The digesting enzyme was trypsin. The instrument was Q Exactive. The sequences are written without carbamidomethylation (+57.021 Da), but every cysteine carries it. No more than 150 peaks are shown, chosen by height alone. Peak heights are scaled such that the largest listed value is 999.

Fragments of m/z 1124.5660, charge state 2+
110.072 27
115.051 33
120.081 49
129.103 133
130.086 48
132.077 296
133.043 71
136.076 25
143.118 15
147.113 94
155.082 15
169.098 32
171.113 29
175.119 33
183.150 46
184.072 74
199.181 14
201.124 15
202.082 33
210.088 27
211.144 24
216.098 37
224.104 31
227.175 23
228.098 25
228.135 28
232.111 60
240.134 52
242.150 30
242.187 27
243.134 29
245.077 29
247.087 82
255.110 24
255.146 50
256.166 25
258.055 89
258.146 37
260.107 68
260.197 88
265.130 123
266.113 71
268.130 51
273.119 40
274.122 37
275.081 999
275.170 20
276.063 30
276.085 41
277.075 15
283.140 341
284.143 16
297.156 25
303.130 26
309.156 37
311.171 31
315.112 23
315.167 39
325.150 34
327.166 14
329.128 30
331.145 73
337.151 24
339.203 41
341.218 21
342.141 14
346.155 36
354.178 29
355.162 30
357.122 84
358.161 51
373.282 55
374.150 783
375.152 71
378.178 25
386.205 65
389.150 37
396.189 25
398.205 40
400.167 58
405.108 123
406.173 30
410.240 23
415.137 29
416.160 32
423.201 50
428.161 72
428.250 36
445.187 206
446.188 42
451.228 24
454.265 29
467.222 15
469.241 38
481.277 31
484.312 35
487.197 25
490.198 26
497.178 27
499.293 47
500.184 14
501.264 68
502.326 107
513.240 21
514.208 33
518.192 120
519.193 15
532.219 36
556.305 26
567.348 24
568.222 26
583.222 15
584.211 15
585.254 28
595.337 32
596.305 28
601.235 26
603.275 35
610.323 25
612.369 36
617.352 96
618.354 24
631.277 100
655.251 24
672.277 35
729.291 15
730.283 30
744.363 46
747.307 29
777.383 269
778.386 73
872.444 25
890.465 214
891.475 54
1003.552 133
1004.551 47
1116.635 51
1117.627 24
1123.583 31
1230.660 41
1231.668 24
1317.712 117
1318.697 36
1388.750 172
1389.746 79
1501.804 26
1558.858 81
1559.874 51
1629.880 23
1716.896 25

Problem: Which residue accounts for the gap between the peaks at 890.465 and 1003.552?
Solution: With a residue mass of 113.084, leucine or isoleucine (L/I) matches the gap of 113.087.

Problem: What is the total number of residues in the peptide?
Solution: The peptide has 21 residues.

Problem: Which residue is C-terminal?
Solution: K, lysine.

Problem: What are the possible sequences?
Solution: {"NCVASSAGIASNLLLCDELLK": "99%"}

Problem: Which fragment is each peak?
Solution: 275.081: b2; 374.150: b3; 777.383: y6; 890.465: y7; 445.187: b4; 1388.750: y12; 1003.552: y8; 129.103: y1-18; 405.108: int CDE; 518.192: int LCDE; 1317.712: y11; 502.326: y4; 617.352: y5; 147.113: y1; 258.055: b2-17; 260.197: y2; 357.122: b3-17; 247.087: a2; 1558.858: y14; 1389.746: y12+i; 184.072: int SN-18; 331.145: int CVA; 778.386: y6+i; 428.161: b4-17; 133.043: imm C(cam); 375.152: b3+i; 260.107: int CV; 386.205: int IASN; 232.111: int CV-28; 373.282: y3; 891.475: y7+i; 240.134: int VAS-18; 358.161: int DEL; 1116.635: y9; 1559.874: y14+i; 130.086: y1-17; 1004.551: y8+i; 446.188: b4+i; 276.085: b2+i; 273.119: int ASN; 315.167: int SNL; 258.146: int VAS; 274.122: int LC; 389.150: int LCD; 216.098: int SAG; 346.155: a3; 428.250: int SNLL; 532.219: b5; 484.312: y4-18; 672.277: b7-18; 514.208: b5-18; 202.082: int SN; 276.063: int CD; 242.150: int AGI; 730.283: b8-17; 747.307: b8; 243.134: int EL; 171.113: int VA; 245.077: int DE; 228.135: int NL; 242.187: y2-18; 303.130: int SSAG; 601.235: b6-18; 297.156: int SNL-18; 618.354: y5+i; 255.110: int ASN-18; 227.175: int LL; 1629.880: y15; 341.218: int NLL; 519.193: int LCDE+i; 143.118: int VA-28; 199.181: int LL-28

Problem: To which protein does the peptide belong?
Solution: T-complex protein 1 subunit zeta (NCU09709, Q7S2R7), residues 505 to 525.